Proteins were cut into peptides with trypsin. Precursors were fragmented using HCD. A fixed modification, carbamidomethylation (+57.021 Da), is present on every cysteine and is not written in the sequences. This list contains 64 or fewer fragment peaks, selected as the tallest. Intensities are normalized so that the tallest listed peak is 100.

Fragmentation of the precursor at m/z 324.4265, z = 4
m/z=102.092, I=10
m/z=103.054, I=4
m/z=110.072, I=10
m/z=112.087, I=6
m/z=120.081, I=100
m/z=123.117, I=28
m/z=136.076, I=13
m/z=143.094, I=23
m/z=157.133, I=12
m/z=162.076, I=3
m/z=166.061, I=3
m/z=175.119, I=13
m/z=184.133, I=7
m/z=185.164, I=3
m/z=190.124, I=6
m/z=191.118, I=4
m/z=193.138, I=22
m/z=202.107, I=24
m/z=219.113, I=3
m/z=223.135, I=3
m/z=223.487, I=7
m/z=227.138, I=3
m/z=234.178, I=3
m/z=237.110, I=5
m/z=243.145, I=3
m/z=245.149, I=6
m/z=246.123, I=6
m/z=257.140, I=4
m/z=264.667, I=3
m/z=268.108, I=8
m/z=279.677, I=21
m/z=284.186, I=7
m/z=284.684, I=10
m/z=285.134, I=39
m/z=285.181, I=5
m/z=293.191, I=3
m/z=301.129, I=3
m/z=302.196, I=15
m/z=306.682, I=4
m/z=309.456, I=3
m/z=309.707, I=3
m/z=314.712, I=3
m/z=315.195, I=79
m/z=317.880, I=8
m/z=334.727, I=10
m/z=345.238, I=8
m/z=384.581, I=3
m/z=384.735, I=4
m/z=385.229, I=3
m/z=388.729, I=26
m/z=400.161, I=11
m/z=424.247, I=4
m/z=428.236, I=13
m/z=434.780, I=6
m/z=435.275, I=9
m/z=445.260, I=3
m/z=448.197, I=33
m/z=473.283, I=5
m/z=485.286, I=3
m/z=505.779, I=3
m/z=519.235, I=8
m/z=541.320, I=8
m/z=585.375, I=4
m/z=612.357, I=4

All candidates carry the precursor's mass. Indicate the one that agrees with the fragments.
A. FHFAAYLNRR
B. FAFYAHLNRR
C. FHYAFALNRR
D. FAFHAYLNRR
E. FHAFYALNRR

Best fit: C

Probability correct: 99%
Assignments:
175.119 y1
445.260 y3
223.135 y3 2+
279.677 y4 2+
315.195 y5 2+
388.729 y6 2+
424.247 y7 2+
505.779 y8 2+
285.134 b2
448.197 b3
519.235 b4
428.236 y3-NH3
541.320 y4-NH3
612.357 y5-NH3
306.682 y5-NH3 2+
257.140 a2
191.118 int(AF-CO)
219.113 int(AF)
301.129 int(HY)
110.072 imm. H
112.087 imm. R-NH3
120.081 imm. F
136.076 imm. Y